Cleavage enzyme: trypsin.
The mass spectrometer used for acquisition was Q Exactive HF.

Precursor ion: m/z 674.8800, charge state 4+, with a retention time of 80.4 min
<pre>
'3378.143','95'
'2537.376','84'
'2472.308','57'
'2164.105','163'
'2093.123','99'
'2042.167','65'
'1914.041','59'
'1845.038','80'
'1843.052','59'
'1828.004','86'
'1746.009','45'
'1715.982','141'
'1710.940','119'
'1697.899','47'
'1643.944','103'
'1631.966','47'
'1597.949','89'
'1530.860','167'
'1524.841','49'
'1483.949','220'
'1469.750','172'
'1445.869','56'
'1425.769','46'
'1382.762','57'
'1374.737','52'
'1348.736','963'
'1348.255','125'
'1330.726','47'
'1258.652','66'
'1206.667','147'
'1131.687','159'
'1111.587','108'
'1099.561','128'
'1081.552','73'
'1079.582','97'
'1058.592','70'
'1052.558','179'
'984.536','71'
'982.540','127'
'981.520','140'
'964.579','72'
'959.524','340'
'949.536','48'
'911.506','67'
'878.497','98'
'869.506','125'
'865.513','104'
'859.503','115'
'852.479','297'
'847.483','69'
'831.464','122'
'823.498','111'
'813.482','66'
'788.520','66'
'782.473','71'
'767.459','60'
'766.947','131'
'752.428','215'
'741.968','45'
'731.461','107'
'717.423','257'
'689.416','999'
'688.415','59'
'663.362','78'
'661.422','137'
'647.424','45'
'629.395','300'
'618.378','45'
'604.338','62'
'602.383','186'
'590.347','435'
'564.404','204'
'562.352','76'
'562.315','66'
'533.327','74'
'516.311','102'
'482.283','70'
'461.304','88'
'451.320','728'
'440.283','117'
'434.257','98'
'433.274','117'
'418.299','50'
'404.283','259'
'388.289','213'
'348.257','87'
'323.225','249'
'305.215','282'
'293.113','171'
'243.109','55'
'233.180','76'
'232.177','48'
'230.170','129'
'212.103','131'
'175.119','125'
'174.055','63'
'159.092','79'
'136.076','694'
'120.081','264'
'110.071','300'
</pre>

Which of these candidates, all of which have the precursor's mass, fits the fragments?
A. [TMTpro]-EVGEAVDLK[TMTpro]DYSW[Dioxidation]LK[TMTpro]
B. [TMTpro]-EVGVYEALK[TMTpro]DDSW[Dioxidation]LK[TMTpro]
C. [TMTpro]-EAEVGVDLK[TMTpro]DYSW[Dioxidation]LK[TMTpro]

(B)
How many b and y ions does each candidate match? 8 for A, 17 for B and 7 for C.

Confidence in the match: 90%
Assigned peaks:
Imm-Y: 136.076
Imm-W: 159.092
cleaved tag: 305.215
b(1): 434.257
y(1): 451.320
b(2): 533.327
a(3): 562.352
y(2): 564.404
b(3): 590.347
a(4): 661.422
int K[TMTpro]DD: 663.362
b(4): 689.416
y(3): 782.473
b(5): 852.479
y(4): 869.506
b(6): 981.520
y(5): 984.536
b(7): 1052.558
y(6)-H2O: 1081.552
y(6): 1099.561
b(9): 1597.949
y(9): 1715.982
b(11): 1828.004
y(10): 1845.038